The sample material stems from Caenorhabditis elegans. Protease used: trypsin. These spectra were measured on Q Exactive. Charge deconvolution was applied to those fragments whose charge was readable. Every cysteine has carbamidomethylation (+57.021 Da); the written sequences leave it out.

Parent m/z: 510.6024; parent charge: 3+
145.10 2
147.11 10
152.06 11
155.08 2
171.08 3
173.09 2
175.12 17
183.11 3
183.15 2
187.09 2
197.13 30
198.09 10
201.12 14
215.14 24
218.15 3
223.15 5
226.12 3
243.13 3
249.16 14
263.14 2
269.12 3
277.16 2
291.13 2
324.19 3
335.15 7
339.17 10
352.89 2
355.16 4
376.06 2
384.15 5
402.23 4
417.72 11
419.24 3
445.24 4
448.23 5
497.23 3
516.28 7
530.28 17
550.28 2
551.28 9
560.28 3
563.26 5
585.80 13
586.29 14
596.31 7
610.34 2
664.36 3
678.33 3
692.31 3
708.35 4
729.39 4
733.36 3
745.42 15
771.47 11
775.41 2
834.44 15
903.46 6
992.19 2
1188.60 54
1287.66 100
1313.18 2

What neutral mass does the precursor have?
1528.785 Da; that is (m/z − 1.00728) times 3.

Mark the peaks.
y1 +R (175.12), y3 +LM (419.24), y7 (903.46), y8^2 +R (530.28), y9 +E (1188.60), y10 +V (1287.66), b2 +EI (243.13), y9-NH3^2 (586.29), b3-H2O (324.19), a2 (215.14), int(PQ) (226.12)

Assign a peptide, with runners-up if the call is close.
1. EIVERPQQMLMR	confident

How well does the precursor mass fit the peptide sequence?
Calc. m/z 510.6024, error 0.0 ppm.

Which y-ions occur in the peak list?
y1, y3, y7, y8, y9 and y10.

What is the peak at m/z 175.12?
The ion y1 accounts for m/z 175.12: the last residue (R), charge 1+.

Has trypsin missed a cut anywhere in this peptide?
No.